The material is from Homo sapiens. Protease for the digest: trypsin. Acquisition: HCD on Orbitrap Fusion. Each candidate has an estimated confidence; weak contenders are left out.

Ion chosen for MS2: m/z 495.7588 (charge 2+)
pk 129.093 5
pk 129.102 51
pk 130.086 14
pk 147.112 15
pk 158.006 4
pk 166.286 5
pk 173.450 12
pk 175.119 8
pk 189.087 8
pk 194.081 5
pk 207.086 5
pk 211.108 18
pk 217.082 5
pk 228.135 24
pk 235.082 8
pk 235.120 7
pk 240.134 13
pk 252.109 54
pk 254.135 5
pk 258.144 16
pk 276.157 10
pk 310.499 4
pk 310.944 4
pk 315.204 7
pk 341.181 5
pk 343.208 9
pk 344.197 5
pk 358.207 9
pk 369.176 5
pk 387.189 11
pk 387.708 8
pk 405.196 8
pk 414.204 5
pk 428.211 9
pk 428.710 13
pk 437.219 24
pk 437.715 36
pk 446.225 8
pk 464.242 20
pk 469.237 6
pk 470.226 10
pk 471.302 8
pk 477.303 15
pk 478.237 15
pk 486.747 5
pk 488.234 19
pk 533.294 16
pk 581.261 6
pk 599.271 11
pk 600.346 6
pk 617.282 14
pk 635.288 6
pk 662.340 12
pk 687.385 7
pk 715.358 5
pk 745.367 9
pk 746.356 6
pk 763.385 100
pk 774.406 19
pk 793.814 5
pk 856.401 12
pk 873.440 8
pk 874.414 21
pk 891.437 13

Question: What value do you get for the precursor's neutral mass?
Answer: The value is 989.503 Da, the product of (m/z − 1.00728) and 2.

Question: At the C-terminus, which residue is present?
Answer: K, that is, lysine.

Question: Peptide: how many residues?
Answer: Its length is 8 residues.

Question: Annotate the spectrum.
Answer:
y6	763.385
y1-H2O	129.102
y7-NH3++	437.715
b2	228.135
y7-H2O++	437.219
y7-NH3	874.414
TEKE internal	488.234
b2-NH3	211.108
y2-H2O	258.144
y4	533.294
y1	147.112
y1-NH3	130.086
y7	891.437
y5	662.340
y3-H2O	387.189
y2	276.157
y6-H2O	745.367
y3	405.196
y7-H2O	873.440
y7++	446.225
y6-NH3	746.356
p-H2O++	486.747
b6	715.358

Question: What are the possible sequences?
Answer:
- VQTEKEEK: 99%

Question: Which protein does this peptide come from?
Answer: Pre-mRNA-processing factor 40 homolog A (PRPF40A, O75400), residues 446 to 453.

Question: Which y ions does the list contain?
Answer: y1, y2, y3, y4, y5, y6 and y7.